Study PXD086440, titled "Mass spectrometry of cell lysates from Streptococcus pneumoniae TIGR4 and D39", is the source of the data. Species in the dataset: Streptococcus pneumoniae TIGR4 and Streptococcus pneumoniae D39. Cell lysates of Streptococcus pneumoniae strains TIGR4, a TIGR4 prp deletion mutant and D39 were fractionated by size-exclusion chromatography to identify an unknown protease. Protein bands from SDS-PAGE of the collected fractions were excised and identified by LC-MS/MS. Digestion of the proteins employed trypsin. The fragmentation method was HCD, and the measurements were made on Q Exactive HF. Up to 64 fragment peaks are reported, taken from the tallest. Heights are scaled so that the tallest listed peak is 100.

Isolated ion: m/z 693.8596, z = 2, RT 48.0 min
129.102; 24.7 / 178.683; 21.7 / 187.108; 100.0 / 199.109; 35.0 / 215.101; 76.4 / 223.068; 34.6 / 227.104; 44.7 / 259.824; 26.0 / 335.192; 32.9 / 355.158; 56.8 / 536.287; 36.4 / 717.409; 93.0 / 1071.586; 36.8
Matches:
  DVTPEQPTAITSK - 90%
Calculated mass: 1385.7038 Da | Matched intensity: 78% | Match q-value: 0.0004 | Protein match: Membrane protein insertase YidC 1 (yidC1, Q97NP5) | Species: Streptococcus pneumoniae | Precursor neutral mass: 1385.705 Da
Interpreted peaks: 129.102 -> y1-H2O; 187.108 -> a2; 199.109 -> int. TP; 215.101 -> b2; 227.104 -> int. PE; 335.192 -> y3; 536.287 -> y10(2+); 717.409 -> y7; 1071.586 -> y10